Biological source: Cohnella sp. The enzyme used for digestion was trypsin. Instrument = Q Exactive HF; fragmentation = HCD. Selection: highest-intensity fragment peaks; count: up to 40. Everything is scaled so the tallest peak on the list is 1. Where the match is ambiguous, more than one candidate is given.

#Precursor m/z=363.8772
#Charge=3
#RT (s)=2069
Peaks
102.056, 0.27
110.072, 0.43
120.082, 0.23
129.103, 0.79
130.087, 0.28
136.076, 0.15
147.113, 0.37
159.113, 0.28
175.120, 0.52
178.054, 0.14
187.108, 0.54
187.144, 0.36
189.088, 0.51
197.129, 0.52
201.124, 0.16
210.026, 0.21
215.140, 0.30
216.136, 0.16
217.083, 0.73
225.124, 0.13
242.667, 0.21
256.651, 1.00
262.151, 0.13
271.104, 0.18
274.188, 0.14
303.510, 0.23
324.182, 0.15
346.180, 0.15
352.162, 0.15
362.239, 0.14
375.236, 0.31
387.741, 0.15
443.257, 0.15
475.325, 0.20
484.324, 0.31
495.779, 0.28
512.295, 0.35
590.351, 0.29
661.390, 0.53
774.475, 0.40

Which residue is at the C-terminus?
Lysine, symbol K.

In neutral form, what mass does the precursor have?
1088.610 Da [(m/z − 1.00728) × 3].

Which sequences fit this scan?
{"VSELADLSKK": "99%"}

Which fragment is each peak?
- y1-H2O, 129.103
- b2, 187.108
- y6, 661.390
- y7, 774.475
- y1, 147.113
- y5, 590.351
- y9²⁺, 495.779
- a2, 159.113
- y1-NH3, 130.087
- imm. E, 102.056
- y4, 475.325
- y7²⁺, 387.741
- y8-H2O²⁺, 443.257
- y3, 362.239